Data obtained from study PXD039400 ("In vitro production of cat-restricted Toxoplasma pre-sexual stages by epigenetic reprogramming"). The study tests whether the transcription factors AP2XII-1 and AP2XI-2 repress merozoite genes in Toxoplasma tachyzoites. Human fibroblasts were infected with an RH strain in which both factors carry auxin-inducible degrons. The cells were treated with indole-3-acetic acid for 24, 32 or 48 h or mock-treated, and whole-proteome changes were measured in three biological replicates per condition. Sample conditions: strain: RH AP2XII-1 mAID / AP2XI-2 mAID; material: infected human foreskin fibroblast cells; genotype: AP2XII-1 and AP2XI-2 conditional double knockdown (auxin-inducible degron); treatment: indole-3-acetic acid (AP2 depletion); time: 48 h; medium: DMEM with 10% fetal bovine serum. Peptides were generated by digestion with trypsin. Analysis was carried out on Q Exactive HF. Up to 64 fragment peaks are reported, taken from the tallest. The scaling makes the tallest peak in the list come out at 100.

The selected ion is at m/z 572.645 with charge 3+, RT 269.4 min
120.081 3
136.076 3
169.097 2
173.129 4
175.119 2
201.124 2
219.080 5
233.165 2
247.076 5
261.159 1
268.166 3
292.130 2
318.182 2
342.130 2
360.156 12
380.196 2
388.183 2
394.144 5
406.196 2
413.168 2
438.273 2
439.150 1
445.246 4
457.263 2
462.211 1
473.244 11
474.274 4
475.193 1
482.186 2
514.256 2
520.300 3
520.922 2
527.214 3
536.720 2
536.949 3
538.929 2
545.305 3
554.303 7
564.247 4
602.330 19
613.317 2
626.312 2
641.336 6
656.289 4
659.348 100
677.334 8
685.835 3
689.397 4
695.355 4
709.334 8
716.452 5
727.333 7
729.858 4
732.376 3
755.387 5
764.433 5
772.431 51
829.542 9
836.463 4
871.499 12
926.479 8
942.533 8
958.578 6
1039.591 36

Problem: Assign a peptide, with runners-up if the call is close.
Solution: DMFIGLPAVIGGAGIER
Certainty: 99%
Other candidates: none

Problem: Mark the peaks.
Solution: 175.119 (y1), 545.305 (y5), 602.330 (y6), 659.348 (y7), 772.431 (y8), 871.499 (y9), 942.533 (y10), 1039.591 (y11), 520.300 (y11^2+), 247.076 (b2), 394.144 (b3), 564.247 (b5), 677.334 (b6), 641.336 (y7-H2O), 926.479 (b9-H2O), 219.080 (a2), 169.097 (internal PA), 233.165 (internal FI-CO), 261.159 (internal FI), 268.166 (internal GLP), 318.182 (internal FIG), 438.273 (internal PAVIG), 120.081 (immonium F)

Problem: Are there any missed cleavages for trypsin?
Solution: Zero.

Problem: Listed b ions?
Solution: b2, b3, b5 and b6.

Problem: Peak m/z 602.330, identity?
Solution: You are looking at y6 at m/z 602.330, which corresponds to the last 6 residues (GAGIER), charge 1+.

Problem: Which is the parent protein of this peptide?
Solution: L-lactate dehydrogenase (BN1205_023290, A0A0F7UY31, Toxoplasma gondii), residues 280 to 296.